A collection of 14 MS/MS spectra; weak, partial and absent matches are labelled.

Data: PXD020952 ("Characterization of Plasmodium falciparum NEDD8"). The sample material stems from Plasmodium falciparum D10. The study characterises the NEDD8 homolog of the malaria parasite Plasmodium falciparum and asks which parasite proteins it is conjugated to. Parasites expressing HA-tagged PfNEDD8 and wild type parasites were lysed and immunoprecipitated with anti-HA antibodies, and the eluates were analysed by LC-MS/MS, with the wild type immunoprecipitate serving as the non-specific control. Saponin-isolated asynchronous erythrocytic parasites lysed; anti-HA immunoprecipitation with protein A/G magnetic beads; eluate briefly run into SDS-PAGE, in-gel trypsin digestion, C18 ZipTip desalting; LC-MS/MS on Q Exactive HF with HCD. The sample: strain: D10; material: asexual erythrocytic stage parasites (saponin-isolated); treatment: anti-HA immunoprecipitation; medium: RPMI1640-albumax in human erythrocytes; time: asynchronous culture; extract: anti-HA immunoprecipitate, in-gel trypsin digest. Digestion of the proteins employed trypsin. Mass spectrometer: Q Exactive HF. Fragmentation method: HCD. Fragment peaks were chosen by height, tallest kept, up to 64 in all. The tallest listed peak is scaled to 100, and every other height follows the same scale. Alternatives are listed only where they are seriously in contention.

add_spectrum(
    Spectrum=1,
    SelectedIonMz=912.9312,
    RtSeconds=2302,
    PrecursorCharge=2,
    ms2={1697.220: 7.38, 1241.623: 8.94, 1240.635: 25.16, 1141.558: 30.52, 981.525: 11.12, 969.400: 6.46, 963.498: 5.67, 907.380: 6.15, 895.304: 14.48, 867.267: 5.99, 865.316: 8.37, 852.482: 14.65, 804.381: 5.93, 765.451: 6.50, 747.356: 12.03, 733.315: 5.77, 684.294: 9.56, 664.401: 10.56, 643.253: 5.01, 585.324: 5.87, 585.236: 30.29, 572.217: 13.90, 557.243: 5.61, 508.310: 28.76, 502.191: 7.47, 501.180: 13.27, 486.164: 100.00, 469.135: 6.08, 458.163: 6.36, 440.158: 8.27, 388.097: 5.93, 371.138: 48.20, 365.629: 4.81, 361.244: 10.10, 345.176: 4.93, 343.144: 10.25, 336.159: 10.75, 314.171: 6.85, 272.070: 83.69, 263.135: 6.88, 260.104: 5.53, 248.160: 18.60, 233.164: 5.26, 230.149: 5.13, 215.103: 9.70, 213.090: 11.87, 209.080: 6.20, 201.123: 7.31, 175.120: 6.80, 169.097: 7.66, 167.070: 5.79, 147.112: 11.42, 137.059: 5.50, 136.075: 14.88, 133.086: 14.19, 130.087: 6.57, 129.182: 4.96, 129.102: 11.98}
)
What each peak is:
* 147.112 = y1
* 248.160 = y2
* 361.244 = y3
* 508.310 = y4
* 664.401 = y6
* 765.451 = y7
* 852.482 = y8
* 981.525 = y9
* 1141.558 = y10
* 1240.635 = y11
* 272.070 = b2
* 371.138 = b3
* 486.164 = b4
* 585.236 = b5
* 684.294 = b6
* 129.102 = y1-18
* 130.087 = y1-17
* 230.149 = y2-18
* 469.135 = b4-17
* 343.144 = a3
* 557.243 = a5
* 215.103 = internal VD
* 260.104 = internal VC[Carbamidomethyl]
* 314.171 = internal VDV
* 345.176 = internal STGV
Sequence: C[Carbamidomethyl]Q[Ammonia-loss]VDVVC[Carbamidomethyl]ESTGVFLTK (confidence 0.75)

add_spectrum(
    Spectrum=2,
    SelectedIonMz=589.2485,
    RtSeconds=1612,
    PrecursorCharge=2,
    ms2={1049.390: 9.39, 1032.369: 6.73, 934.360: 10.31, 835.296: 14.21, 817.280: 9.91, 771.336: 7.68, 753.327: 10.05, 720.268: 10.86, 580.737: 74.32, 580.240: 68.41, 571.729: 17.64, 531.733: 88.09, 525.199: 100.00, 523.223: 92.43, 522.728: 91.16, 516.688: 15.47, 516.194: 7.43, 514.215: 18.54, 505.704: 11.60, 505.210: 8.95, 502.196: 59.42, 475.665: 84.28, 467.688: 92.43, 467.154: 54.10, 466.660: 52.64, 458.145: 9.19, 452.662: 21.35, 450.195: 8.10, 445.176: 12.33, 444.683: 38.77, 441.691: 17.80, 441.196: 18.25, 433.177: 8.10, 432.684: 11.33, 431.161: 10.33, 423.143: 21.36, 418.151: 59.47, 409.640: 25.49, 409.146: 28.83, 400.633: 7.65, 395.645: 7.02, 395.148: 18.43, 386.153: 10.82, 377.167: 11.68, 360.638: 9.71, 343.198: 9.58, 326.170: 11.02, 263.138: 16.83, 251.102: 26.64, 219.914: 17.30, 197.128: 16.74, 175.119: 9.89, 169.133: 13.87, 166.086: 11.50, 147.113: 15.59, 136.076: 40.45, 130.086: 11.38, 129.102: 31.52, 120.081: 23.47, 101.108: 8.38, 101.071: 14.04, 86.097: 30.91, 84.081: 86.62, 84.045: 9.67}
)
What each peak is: none
Sequence: unidentified

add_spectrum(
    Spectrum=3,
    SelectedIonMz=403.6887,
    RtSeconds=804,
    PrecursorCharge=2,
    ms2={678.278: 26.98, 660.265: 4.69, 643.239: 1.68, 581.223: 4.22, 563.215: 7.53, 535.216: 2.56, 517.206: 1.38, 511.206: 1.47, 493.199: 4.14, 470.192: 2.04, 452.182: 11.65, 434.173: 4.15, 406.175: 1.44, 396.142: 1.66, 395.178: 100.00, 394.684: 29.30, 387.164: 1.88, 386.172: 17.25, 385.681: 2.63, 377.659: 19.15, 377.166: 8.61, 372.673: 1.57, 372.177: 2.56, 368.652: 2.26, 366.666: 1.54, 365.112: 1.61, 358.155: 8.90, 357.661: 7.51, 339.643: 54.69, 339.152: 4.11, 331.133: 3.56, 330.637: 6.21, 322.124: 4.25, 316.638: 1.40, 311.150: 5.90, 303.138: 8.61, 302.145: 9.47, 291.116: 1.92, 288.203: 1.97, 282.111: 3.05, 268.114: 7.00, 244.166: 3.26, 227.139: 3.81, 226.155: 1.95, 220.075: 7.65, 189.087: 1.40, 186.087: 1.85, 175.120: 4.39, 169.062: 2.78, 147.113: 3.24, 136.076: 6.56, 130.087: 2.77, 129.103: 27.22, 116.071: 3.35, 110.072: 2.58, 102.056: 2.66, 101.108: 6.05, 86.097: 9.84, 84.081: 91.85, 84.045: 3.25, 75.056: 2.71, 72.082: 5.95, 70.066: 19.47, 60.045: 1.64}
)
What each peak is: none
Sequence: no reliable match

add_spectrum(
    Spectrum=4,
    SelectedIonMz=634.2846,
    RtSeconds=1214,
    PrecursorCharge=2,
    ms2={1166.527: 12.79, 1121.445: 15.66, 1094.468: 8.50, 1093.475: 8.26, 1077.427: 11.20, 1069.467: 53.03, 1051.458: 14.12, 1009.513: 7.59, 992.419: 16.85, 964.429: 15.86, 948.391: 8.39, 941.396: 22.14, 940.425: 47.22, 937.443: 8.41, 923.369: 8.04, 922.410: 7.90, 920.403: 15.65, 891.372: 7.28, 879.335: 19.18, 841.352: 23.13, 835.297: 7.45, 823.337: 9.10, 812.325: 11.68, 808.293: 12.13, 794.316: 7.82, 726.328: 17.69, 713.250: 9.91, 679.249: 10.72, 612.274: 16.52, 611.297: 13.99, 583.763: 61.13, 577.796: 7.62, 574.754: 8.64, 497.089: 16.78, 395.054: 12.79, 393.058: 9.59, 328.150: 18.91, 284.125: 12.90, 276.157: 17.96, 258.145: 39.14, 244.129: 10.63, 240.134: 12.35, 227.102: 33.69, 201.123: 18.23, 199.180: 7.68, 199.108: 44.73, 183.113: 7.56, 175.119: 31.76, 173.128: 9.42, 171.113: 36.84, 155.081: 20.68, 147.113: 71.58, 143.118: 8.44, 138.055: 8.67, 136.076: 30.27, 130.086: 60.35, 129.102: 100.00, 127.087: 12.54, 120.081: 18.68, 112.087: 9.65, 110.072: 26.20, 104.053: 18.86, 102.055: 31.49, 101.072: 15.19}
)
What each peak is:
* 147.113 = y1
* 276.157 = y2
* 726.328 = y6
* 841.352 = y7
* 940.425 = y8
* 1069.467 = y9
* 1166.527 = y10
* 583.763 = y10(2+)
* 199.108 = b2
* 328.150 = b3
* 679.249 = b6
* 808.293 = b7
* 879.335 = b8
* 992.419 = b9
* 129.102 = y1-18
* 130.086 = y1-17
* 258.145 = y2-18
* 823.337 = y7-18
* 922.410 = y8-18
* 1051.458 = y9-18
* 574.754 = y10-18(2+)
* 171.113 = a2
* 964.429 = a9
* 227.102 = internal PE
* 102.055 = imm. E
Sequence: TPEVDDEALEK with a sodium ion in place of a proton (+21.982 Da); the site is not settled (confidence 0.90)

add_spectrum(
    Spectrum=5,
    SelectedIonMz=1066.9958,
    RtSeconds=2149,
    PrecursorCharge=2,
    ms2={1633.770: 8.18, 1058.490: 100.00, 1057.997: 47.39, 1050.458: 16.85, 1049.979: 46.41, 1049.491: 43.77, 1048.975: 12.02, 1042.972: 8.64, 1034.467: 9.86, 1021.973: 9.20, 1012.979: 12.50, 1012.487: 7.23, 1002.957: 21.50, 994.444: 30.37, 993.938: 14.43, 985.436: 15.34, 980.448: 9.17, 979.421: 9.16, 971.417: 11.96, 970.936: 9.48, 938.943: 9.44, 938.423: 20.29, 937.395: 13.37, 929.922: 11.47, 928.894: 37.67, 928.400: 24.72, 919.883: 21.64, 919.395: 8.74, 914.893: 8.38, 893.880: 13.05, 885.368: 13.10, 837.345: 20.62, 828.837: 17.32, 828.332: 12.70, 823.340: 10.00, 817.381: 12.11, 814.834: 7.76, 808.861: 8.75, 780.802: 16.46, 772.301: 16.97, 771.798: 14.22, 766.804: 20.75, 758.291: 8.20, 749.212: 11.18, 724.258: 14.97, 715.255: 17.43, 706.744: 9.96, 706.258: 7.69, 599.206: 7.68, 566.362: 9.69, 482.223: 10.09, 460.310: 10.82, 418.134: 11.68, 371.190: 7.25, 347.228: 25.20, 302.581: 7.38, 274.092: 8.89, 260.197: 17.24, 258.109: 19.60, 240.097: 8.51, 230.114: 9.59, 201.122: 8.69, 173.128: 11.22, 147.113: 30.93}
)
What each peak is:
* 147.113 = y1
* 260.197 = y2
* 347.228 = y3
* 460.310 = y4
* 1633.770 = y13
* 817.381 = y13(2+)
* 1002.957 = y16(2+)
* 258.109 = b2
* 371.190 = b3
* 808.861 = y13-17(2+)
* 929.922 = y15-17(2+)
* 994.444 = y16-17(2+)
* 240.097 = b2-18
* 482.223 = b4-18
* 230.114 = a2
* 1057.997 = p-18(2+)
* 1058.490 = p-17(2+)
Sequence: QEIEC[Carbamidomethyl]QNQEYSLLLSIK with a calcium ion in place of two protons (+37.947 Da); the site is not settled (confidence 0.90)

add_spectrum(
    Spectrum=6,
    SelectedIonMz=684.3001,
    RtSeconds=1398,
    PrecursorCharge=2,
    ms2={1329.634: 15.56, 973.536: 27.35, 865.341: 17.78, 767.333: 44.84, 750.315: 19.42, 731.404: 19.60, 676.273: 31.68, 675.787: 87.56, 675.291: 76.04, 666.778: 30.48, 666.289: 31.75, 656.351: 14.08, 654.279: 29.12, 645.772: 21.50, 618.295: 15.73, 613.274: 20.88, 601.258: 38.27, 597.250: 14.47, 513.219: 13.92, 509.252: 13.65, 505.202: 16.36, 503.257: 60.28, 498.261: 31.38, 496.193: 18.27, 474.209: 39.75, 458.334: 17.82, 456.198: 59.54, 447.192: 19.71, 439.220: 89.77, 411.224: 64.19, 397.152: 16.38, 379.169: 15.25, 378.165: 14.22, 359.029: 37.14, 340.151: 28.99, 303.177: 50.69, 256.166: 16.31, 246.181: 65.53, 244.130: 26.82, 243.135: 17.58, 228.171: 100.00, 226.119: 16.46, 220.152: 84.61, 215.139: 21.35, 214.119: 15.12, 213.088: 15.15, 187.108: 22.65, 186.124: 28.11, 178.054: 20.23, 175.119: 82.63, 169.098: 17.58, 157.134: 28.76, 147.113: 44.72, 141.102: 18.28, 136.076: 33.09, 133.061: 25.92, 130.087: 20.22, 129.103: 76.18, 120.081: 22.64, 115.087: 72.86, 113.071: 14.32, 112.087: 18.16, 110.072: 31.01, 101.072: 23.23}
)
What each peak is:
* 175.119 = y1
* 303.177 = y2
* 503.257 = y4
* 214.119 = b2
* 750.315 = b7
* 865.341 = b8
* 601.258 = y5-17
* 505.202 = y9-17(2+)
* 186.124 = a2
* 675.291 = p-18(2+)
* 675.787 = p-17(2+)
* 256.166 = internal AIA
* 101.072 = imm. Q
* 112.087 = imm. R-17
Sequence: NVQDAIADAEQR plus a potassium ion in place of a proton (+37.956 Da), site not determined (confidence 0.40)

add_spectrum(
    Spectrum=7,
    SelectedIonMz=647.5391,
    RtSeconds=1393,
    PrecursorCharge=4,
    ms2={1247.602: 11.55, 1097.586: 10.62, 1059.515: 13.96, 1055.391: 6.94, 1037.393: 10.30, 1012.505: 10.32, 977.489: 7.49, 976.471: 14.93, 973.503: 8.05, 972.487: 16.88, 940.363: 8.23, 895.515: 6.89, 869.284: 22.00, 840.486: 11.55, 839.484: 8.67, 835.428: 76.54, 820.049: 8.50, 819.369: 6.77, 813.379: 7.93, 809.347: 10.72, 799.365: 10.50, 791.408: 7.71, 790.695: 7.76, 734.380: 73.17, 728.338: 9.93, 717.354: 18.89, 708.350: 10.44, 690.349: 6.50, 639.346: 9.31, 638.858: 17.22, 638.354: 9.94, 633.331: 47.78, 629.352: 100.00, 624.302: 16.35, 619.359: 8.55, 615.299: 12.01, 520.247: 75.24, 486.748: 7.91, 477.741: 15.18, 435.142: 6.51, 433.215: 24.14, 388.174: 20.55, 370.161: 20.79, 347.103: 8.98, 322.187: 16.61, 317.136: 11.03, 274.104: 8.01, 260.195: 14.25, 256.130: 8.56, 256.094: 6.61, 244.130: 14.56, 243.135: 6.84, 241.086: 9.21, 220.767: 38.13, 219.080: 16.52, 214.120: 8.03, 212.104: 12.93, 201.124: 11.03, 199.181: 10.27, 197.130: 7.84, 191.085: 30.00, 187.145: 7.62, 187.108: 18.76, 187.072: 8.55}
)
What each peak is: none
Sequence: no confident match

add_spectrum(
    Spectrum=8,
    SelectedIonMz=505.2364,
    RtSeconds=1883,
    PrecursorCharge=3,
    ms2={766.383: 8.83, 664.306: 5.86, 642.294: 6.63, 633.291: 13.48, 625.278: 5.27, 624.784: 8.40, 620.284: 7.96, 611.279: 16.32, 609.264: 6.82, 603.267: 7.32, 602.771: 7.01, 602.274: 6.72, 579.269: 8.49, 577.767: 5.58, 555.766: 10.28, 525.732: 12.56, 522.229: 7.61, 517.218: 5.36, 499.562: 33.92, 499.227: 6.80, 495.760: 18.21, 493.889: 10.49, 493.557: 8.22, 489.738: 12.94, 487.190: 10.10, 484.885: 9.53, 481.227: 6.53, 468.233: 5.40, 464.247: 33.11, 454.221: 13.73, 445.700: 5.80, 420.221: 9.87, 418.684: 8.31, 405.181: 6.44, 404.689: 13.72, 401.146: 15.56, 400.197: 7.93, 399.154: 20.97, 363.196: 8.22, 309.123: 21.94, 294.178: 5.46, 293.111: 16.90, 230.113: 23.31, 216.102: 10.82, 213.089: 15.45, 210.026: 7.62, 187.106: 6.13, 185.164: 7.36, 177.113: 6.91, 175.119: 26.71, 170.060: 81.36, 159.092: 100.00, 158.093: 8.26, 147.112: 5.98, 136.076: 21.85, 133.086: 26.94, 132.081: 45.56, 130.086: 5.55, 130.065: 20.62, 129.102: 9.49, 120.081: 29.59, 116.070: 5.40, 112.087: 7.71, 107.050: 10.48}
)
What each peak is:
* 175.119 = y1
* 363.196 = y3
* 464.247 = y4
* 309.123 = y5(2+)
* 400.197 = y10(3+)
* 664.306 = y11(2+)
* 158.093 = y1-17
* 499.227 = p-18(3+)
* 499.562 = p-17(3+)
* 112.087 = imm. R-17
* 159.092 = imm. W
Sequence: WELLQQVDTSTR and a potassium ion in place of a proton (+37.956 Da), position not fixed by the fragments (confidence 0.30)

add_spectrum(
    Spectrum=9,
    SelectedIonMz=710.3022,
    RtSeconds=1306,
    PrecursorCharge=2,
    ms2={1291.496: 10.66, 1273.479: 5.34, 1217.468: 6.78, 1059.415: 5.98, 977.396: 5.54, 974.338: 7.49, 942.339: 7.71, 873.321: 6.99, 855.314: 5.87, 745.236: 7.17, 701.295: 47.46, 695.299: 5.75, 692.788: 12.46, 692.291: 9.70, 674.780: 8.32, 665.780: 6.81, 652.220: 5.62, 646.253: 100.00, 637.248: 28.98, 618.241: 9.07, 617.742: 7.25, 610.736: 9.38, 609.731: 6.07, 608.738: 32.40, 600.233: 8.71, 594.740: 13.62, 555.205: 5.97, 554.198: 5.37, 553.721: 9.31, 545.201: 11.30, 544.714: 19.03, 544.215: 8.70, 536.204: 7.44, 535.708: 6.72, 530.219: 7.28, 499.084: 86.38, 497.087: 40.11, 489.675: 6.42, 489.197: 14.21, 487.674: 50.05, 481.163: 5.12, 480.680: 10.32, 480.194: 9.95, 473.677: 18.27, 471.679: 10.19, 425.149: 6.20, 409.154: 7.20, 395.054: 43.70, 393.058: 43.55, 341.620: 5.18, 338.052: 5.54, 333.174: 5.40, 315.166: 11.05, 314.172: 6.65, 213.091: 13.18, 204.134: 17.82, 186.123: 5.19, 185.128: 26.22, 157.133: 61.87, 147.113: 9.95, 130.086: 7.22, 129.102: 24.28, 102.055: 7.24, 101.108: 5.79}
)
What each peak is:
* 147.113 = y1
* 204.134 = y2
* 333.174 = y3
* 553.721 = y9(2+)
* 618.241 = y10(2+)
* 674.780 = y11(2+)
* 185.128 = b2
* 314.172 = b3
* 481.163 = b4
* 974.338 = b8
* 1273.479 = b11
* 129.102 = y1-18
* 130.086 = y1-17
* 186.123 = y2-18
* 315.166 = y3-18
* 544.714 = y9-18(2+)
* 545.201 = y9-17(2+)
* 1217.468 = y10-18
* 609.731 = y10-17(2+)
* 665.780 = y11-18(2+)
* 157.133 = a2
* 701.295 = p-18(2+)
* 101.108 = imm. K
* 102.055 = imm. E
Sequence: ALEESNYELEGK and a calcium ion in place of two protons (+37.947 Da), position not fixed by the fragments (confidence 0.90)

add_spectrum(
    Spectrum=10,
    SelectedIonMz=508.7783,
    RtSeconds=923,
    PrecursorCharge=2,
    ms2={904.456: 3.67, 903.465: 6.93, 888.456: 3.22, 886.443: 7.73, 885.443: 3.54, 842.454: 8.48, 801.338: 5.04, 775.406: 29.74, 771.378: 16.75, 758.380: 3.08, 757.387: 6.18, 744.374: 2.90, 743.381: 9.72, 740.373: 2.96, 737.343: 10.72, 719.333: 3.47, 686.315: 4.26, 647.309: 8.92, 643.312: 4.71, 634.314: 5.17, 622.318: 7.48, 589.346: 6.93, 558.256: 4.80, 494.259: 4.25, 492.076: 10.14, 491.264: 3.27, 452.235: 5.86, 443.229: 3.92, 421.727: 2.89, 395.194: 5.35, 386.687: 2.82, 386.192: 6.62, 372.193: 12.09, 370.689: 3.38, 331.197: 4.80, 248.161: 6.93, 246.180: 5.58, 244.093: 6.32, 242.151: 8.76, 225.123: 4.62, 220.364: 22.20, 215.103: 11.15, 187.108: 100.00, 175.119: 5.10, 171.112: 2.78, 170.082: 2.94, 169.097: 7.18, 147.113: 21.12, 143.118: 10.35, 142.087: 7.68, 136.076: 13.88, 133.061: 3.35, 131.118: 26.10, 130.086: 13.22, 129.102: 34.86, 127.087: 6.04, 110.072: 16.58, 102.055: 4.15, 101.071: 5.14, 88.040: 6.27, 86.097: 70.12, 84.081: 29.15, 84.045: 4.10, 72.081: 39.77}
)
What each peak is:
* 147.113 = y1
* 246.180 = y2
* 775.406 = y7
* 903.465 = y8
* 452.235 = y8(2+)
* 242.151 = b2
* 634.314 = b6
* 771.378 = b7
* 386.192 = b7(2+)
* 129.102 = y1-18
* 130.086 = y1-17
* 757.387 = y7-18
* 758.380 = y7-17
* 885.443 = y8-18
* 886.443 = y8-17
* 443.229 = y8-18(2+)
* 225.123 = b2-17
* 743.381 = a7
* 72.081 = imm. V
* 84.045 = imm. Q-17
* 84.081 = imm. K-17
* 86.097 = imm. L/I
* 101.071 = imm. Q
* 110.072 = imm. H
Sequence: LQGEIAHVK plus a sodium ion in place of a proton (+21.982 Da), site not determined (confidence 0.90)

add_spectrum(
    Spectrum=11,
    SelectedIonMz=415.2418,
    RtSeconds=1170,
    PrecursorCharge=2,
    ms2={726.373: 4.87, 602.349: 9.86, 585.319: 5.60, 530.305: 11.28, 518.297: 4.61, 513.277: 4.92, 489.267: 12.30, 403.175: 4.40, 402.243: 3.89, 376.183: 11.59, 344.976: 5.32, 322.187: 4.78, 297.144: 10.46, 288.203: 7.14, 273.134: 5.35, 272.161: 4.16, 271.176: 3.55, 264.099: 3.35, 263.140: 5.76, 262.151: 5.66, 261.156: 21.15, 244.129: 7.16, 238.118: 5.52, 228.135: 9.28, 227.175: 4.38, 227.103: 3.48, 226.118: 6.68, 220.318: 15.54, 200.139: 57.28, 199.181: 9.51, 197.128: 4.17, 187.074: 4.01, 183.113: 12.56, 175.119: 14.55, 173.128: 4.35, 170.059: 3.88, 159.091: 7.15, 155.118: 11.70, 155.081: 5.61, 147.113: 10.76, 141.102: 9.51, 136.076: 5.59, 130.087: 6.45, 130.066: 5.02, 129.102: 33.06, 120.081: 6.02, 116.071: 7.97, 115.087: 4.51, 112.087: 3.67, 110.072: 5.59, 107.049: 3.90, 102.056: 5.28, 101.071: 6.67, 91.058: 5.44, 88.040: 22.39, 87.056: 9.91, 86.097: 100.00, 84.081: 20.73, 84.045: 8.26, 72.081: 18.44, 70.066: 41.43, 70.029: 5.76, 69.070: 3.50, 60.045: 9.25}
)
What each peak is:
* 147.113 = y1
* 261.156 = y2
* 376.183 = y3
* 489.267 = y4
* 602.349 = y5
* 228.135 = b2
* 129.102 = y1-18
* 130.087 = y1-17
* 244.129 = y2-17
* 585.319 = y5-17
* 87.056 = a1
* 200.139 = a2
* 84.081 = imm. K-17
* 86.097 = imm. L/I
* 88.040 = imm. D
Sequence: NIILDNK (confidence 0.55) / LNLLDNK (confidence 0.20)

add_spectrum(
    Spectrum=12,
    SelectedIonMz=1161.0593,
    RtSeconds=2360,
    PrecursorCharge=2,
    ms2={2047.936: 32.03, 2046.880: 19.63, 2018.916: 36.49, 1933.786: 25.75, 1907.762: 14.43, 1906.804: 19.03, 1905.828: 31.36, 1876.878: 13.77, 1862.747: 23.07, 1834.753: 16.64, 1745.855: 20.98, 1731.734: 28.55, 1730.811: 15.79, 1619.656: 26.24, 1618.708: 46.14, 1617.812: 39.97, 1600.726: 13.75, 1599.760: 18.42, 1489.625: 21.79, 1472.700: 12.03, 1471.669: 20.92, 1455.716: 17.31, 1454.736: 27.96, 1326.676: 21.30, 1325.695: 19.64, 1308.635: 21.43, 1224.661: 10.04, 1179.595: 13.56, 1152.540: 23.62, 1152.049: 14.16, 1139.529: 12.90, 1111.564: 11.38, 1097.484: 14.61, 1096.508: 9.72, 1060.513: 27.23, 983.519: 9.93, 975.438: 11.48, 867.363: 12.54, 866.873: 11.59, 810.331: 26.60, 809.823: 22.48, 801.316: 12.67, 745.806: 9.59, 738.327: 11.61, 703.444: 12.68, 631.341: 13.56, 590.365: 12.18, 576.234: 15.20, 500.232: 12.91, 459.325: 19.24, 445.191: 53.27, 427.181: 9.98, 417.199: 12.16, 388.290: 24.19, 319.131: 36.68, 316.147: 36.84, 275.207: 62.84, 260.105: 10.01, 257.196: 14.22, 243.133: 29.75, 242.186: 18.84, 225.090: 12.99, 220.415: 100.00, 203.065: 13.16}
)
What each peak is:
* 275.207 = y2
* 388.290 = y3
* 459.325 = y4
* 590.365 = y5
* 703.444 = y6
* 983.519 = y8
* 1111.564 = y9
* 1224.661 = y10
* 1325.695 = y11
* 1454.736 = y12
* 1617.812 = y13
* 1745.855 = y14
* 1876.878 = y15
* 203.065 = b2
* 316.147 = b3
* 445.191 = b4
* 576.234 = b5
* 867.363 = b7
* 1489.625 = b12
* 1731.734 = b14
* 1862.747 = b15
* 1933.786 = b16
* 2046.880 = b17
* 257.196 = y2-18
* 427.181 = b4-18
* 1152.049 = p-18(2+)
* 1152.540 = p-17(2+)
* 242.186 = internal LK
* 243.133 = internal LE
* 260.105 = internal MQ
Sequence: SDLEMQYETLQEELMALKK with a sodium ion in place of a proton (+21.982 Da) (unlocalised) (confidence 0.90)

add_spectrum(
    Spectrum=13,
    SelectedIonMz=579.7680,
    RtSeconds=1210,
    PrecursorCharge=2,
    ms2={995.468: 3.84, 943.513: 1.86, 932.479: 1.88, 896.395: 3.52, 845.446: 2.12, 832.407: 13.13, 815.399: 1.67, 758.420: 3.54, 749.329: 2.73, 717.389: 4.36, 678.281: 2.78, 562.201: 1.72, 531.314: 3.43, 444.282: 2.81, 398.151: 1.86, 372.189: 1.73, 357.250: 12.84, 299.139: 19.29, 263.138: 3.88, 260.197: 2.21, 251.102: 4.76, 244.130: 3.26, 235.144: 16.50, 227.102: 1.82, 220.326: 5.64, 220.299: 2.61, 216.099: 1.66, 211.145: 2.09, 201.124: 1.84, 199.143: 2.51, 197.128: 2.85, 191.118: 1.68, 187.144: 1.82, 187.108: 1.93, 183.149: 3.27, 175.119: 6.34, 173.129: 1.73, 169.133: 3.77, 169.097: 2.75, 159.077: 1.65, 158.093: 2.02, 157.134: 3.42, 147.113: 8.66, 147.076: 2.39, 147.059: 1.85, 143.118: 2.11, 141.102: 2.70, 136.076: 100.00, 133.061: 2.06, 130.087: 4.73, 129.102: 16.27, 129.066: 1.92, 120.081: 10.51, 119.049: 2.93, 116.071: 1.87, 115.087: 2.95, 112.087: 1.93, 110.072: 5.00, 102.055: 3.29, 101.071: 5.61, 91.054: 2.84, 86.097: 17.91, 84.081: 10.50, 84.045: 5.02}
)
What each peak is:
* 147.113 = y1
* 678.281 = y5
* 749.329 = y6
* 896.395 = y7
* 995.468 = y8
* 263.138 = b2
* 129.102 = y1-18
* 130.087 = y1-17
* 244.130 = y2-17
* 372.189 = y3-17
* 235.144 = a2
* 84.045 = imm. Q-17
* 84.081 = imm. K-17
* 101.071 = imm. Q
* 120.081 = imm. F
* 136.076 = imm. Y
Sequence: YVFAC[Propionamide]DQNK (confidence 0.75)

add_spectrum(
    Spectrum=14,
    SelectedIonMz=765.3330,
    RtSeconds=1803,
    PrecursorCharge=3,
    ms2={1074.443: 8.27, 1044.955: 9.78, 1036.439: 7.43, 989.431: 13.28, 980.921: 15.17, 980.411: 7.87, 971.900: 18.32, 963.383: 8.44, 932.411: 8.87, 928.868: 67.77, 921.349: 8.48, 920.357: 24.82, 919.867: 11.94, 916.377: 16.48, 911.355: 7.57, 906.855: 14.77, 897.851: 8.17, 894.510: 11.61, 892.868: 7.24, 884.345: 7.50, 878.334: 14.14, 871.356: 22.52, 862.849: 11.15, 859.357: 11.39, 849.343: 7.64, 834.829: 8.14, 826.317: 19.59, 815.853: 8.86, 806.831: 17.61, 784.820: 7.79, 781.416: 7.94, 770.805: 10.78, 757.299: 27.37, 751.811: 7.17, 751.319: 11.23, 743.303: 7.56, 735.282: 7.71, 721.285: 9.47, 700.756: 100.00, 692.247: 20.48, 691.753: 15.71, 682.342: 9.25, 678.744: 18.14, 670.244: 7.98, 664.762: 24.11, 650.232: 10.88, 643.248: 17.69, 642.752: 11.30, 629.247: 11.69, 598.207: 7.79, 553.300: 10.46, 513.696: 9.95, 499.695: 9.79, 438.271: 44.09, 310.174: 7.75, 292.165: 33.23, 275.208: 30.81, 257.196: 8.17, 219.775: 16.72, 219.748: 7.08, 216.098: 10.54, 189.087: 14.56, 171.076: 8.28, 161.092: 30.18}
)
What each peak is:
* 275.208 = y2
* 438.271 = y3
* 553.300 = y4
* 682.342 = y5
* 781.416 = y6
* 932.411 = y15(2+)
* 989.431 = y16(2+)
* 189.087 = b2
* 1074.443 = b18(2+)
* 257.196 = y2-18
* 980.921 = y16-17(2+)
* 1044.955 = y17-17(2+)
* 171.076 = b2-18
* 161.092 = a2
Sequence: TSQNSELNNMQDLVEDYKK, carrying a calcium ion in place of two protons (+37.947 Da) at an undetermined site (confidence 0.90)